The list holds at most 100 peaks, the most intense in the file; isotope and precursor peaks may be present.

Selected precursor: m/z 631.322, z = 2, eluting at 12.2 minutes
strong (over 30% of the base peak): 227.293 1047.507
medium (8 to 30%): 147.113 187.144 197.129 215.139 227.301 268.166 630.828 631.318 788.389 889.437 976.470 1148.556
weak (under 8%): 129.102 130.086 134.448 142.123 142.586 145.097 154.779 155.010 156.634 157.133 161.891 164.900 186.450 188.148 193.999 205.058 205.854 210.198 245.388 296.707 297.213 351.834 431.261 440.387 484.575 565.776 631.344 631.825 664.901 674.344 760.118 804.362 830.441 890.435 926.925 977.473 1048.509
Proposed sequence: ITASTNNEGNLK, 0.99
Intensity explained: 46%
Cleavages seen: 8 of 11
Protein's organism: Homo sapiens
Cleavage: one end was not made by the enzyme
Residues the ladder does not order: N7-E8, G9-L11
Peak identities:
mz,ion
1047.507,y10
976.470,y9
187.144,a2
215.139,b2
1148.556,y11
197.129,b2-H2O
889.437,y8
268.166,b3-H2O
788.389,y7
147.113,y1
129.102,y1-H2O
977.473,y9+i
674.344,y6
565.776,y11-H2O^2
431.261,y4
130.086,y1-NH3
890.435,y8+i
1048.509,y10+i
188.148,a2+i

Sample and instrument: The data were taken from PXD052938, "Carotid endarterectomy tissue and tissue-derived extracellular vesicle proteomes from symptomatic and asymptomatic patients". The origin of the sample is Homo sapiens. The protease here was trypsin. Tandem mass spectra were obtained on Orbitrap Exploris 480 by means of HCD fragmentation.